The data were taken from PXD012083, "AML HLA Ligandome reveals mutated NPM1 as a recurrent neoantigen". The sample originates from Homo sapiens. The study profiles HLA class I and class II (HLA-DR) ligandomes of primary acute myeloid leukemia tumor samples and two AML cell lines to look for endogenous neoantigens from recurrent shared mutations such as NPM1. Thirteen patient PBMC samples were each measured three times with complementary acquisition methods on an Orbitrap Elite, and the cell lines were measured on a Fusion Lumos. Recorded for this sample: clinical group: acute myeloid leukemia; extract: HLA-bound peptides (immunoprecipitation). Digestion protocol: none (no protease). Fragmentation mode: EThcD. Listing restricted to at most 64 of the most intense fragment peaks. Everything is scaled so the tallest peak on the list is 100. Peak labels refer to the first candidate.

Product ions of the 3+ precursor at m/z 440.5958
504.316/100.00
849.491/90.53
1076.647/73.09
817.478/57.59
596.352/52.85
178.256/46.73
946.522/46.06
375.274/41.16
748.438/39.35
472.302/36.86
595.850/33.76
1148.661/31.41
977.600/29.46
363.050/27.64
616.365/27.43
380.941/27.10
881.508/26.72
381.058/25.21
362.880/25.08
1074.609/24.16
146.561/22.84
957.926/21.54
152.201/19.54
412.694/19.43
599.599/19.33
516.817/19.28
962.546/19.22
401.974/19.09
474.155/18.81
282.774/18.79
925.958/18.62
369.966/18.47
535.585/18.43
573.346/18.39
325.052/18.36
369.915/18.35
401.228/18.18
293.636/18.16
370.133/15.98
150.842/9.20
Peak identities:
- 962.546: y8
- 596.352: y10++ +TK
- 472.302: z4
- 573.346: z5 +T
- 817.478: z7 +LM
- 946.522: z8 +E
- 1074.609: z9 +K
- 375.274: c3 +KTK
- 504.316: c4 +E
- 748.438: c6 +LM
- 849.491: c7 +T
- 977.600: c8 +K
- 1076.647: c9 +V
- 595.850: c10++ +N
Likeliest peptide: KTKELMTKVNK (prob. 0.99)
Mods: none; Calculated mass: 1318.7643 Da; Share of listed intensity explained: 54%; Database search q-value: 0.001; Source protein: Centromere protein R (ITGB3BP, Q13352); Protein's organism: Homo sapiens; Measured neutral mass: 1318.766 Da; Order not fixed by the main ion series: L5-M6